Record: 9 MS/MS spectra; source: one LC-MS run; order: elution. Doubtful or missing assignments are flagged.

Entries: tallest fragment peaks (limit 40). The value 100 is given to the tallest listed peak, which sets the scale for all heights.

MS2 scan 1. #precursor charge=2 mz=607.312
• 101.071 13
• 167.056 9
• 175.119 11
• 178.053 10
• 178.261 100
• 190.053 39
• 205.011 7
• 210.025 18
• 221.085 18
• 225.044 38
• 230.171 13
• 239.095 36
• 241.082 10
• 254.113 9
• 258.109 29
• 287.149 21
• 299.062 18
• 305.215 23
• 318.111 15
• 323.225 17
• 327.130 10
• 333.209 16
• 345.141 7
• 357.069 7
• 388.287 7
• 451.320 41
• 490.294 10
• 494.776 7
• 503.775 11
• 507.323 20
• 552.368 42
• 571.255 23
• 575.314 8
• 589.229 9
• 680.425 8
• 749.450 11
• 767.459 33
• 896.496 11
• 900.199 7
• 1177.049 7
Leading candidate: (ac)-M(ox)QESQTK(tmtpro)
Assignment confidence: 85%
Other contenders: anything else [15%]
Cleavages seen: 6 of 6; Precursor neutral mass: 1212.609 Da
What each peak is: 552.368 (y2+), 451.320 (y1+), 190.053 (b1+), 767.459 (y4+), 305.215 (whole tag), 318.111 (b2+), 101.071 (imm Q), 896.496 (y5+), 749.450 (y4-H2O+), 503.775 (y6-H2O++), 327.130 (QES-H2O internal), 254.113 (b2-CH4SO+), 680.425 (y3+), 345.141 (QES internal)

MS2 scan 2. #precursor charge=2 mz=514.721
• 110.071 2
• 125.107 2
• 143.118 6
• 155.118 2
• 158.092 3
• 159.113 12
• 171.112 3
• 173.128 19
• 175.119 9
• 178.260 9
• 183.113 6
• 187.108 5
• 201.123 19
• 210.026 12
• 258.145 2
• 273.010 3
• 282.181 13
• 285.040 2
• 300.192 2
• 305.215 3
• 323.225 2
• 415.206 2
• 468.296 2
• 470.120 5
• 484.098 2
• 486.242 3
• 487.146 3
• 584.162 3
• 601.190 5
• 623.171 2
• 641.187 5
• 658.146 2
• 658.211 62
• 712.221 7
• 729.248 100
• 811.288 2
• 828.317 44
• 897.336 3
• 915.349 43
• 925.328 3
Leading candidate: unknown
Precursor neutral mass: 1027.427 Da

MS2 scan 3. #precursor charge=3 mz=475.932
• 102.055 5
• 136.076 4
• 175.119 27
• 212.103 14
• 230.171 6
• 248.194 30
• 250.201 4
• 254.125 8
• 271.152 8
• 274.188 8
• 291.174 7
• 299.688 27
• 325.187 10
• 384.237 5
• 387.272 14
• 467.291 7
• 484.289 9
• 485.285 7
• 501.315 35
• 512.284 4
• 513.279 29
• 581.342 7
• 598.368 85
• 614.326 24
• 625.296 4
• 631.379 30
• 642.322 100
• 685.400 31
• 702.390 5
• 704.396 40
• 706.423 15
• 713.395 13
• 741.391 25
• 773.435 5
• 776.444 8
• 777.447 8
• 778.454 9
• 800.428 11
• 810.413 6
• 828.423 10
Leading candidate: unidentified
Precursor neutral mass: 1424.774 Da

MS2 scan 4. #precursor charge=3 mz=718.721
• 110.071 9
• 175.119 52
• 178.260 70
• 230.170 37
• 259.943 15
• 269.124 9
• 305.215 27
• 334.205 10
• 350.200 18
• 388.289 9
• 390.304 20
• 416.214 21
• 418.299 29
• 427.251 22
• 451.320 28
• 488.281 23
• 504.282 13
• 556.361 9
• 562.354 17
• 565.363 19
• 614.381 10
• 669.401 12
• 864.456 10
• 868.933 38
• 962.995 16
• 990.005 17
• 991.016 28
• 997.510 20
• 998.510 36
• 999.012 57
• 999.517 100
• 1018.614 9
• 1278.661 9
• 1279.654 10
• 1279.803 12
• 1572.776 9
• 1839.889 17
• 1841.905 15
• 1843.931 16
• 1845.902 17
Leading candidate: no peptide assigned
Precursor neutral mass: 2153.141 Da

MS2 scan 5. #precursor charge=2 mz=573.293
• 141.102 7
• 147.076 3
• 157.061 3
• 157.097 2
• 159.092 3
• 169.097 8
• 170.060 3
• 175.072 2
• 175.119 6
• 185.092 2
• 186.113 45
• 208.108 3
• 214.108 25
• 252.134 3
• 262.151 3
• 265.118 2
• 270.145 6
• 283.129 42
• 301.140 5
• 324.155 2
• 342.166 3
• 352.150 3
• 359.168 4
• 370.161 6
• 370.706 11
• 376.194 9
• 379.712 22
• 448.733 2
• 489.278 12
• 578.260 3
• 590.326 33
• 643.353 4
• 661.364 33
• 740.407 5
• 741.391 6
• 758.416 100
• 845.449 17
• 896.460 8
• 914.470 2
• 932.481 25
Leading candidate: not identified
Precursor neutral mass: 1144.571 Da

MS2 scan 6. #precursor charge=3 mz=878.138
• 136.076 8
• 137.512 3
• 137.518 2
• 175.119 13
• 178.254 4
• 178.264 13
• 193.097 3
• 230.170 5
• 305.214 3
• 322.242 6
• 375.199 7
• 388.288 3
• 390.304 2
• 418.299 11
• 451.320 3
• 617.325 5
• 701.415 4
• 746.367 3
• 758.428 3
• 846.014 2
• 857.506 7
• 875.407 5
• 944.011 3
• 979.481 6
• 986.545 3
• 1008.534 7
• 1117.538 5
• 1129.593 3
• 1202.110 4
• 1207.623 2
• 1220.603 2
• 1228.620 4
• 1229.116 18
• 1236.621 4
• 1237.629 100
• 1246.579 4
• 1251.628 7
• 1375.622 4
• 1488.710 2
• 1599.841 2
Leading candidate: (tmtpro)-LQAQM(ox)K(tmtpro)DYQRELEEAR
Assignment confidence: 90%
Other contenders: none
Cleavages seen: 5 of 15; Precursor neutral mass: 2631.392 Da
What each peak is: 175.119 (y1+), 418.299 (b1+), 136.076 (imm Y), 375.199 (y3+), 617.325 (y5+), 305.214 (whole tag), 746.367 (y6+), 390.304 (a1+)

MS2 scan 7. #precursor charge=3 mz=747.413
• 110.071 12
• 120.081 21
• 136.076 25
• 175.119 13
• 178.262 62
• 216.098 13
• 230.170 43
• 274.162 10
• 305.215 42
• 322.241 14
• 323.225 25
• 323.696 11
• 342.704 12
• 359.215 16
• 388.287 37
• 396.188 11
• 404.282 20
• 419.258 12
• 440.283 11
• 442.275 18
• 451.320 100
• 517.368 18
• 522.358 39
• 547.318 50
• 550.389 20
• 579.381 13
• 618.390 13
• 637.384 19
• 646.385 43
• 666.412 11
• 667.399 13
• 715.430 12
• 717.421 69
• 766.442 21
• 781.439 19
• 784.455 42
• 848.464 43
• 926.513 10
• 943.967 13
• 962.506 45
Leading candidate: (tmtpro)-NQVAADNAISPAAEPRRR
Assignment confidence: 85%
Other contenders: anything else [15%]
Cleavages seen: 6 of 17; Precursor neutral mass: 2239.217 Da
What each peak is: 717.421 (b4+), 547.318 (b2+), 646.385 (b3+), 305.215 (whole tag), 784.455 (y6+), 766.442 (y6-H2O+), 618.390 (a3+), 175.119 (y1+), 419.258 (b1+)

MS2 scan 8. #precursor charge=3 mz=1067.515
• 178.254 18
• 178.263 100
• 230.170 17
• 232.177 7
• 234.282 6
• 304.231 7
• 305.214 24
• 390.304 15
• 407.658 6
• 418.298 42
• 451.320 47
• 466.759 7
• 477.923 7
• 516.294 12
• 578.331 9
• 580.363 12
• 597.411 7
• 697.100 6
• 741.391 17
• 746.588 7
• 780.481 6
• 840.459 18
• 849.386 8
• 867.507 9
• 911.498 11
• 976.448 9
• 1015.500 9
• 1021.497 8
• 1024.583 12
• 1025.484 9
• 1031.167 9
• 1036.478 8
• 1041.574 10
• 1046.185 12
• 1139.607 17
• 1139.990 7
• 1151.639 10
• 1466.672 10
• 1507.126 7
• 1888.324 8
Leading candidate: unassigned
Precursor neutral mass: 3199.523 Da

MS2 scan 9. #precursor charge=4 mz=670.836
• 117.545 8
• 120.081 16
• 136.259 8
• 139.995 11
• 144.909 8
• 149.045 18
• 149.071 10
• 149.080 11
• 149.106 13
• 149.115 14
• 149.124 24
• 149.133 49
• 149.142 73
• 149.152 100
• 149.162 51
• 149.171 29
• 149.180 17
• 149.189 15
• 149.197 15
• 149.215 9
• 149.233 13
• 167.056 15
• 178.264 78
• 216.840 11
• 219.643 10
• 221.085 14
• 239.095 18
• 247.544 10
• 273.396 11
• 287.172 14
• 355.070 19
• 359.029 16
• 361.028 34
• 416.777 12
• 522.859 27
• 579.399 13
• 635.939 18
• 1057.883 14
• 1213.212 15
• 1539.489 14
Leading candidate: none found
Precursor neutral mass: 2679.315 Da

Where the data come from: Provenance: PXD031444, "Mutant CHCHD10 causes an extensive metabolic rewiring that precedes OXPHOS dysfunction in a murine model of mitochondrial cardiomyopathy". In terms of species, the sample is from Mus musculus. Sample conditions: material: heart. Proteolytic enzyme: trypsin. MS instrument: Orbitrap Fusion Lumos | fragmentation: HCD.